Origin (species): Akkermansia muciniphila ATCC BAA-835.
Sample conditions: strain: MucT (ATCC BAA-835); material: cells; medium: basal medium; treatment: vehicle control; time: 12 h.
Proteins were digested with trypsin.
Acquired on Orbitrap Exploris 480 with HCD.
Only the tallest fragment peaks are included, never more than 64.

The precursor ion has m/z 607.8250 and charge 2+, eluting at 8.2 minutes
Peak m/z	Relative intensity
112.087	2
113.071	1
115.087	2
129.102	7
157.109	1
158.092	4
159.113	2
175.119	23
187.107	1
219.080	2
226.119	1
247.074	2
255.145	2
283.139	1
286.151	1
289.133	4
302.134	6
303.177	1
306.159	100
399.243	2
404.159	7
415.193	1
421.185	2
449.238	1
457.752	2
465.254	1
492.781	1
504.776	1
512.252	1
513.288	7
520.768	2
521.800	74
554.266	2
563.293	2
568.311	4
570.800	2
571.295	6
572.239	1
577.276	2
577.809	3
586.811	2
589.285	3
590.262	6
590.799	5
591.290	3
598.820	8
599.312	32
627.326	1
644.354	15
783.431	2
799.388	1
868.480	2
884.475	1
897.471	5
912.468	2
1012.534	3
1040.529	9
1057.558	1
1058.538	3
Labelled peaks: 175.119 [y(1) +R] | 303.177 [y(2) +Q] | 644.354 [y(5) +PML] | 457.752 [y(7) 2+ +NR] | 521.800 [y(8) 2+ +K] | 415.193 [b(4)] | 571.295 [b(5) +R] | 286.151 [b(5) 2+] | 799.388 [b(7) +PM] | 912.468 [b(8) +L] | 1040.529 [b(9) +Q] | 520.768 [b(9) 2+] | 157.109 [y(1)-H2O] | 158.092 [y(1)-NH3] | 627.326 [y(5)-NH3] | 783.431 [y(6)-NH3] | 897.471 [y(7)-NH3] | 449.238 [y(7)-NH3 2+] | 513.288 [y(8)-NH3 2+] | 570.800 [y(9)-NH3 2+] | 283.139 [b(3)-H2O] | 554.266 [b(5)-NH3] | 512.252 [b(9)-NH3 2+] | 884.475 [a(8)] | 1012.534 [a(9)] | 598.820 [parent-H2O 2+] | 599.312 [parent-NH3 2+] | 399.243 [KNR internal] | 112.087 [immonium R-NH3]
Interpretation: GDKNRPMLQR
Confidence in the match: 0.99
Modified residues: none
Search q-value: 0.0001
Protein's organism: Akkermansia muciniphila
Precursor neutral mass: 1213.635 Da
Residues whose order the peaks leave open: G1-D2, P6-M7